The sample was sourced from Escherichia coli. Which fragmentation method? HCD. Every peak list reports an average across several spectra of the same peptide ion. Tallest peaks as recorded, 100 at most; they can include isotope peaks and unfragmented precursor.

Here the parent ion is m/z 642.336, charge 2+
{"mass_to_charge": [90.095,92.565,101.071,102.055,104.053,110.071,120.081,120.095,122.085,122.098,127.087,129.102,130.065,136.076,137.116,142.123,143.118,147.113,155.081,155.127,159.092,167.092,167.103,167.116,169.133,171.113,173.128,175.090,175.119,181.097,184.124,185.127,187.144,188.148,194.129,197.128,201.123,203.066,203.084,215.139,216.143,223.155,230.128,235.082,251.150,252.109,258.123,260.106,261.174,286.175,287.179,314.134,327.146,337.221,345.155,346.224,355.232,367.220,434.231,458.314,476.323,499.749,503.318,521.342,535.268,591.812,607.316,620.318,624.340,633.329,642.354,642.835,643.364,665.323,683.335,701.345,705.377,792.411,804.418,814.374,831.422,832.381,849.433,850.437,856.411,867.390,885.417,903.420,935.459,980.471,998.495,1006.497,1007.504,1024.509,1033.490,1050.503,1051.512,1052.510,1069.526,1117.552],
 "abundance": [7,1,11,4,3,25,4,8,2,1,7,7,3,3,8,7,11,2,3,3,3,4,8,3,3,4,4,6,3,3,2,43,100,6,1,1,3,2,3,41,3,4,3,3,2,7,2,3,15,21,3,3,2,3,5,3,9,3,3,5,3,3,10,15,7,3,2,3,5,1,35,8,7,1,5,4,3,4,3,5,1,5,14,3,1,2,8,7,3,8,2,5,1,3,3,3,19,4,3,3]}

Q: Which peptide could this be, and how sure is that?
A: TIAMGSSDGLR(+10.01)R(+10.01), firm, 99%

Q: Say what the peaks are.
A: 104.053 is imm(M) | 143.118 is internal-GL-CO | 167.116 is y1-H2O | 171.113 is internal-GL | 175.090 is internal-AM-CO | 185.127 is y1 | 187.144 is a2 | 188.148 is a2 isotope | 197.128 is b2-H2O | 203.066 is internal-SD | 203.084 is internal-AM | 215.139 is b2 | 216.143 is b2 isotope | 260.106 is internal-AMG | 286.175 is b3 | 287.179 is b3 isotope | 337.221 is internal-GLR(+10.01) | 434.231 is y8++ | 499.749 is y9++ | 521.342 is y4 | 535.268 is y10++ | 591.812 is y11++ | 633.329 is p-H2O++ | 998.495 is y9 | 1051.512 is y10-H2O | 1052.510 is y10-H2O isotope | 1069.526 is y10

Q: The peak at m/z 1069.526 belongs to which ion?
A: The ion y10 accounts for m/z 1069.526: the last 10 residues (AMGSSDGLRR), charge 1+.

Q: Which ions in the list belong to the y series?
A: y1, y4, y8, y9, y10 and y11.

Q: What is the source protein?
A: ATP synthase subunit beta (atpD, P0ABB4), residues 54 to 65.

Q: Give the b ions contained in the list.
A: b2 and b3.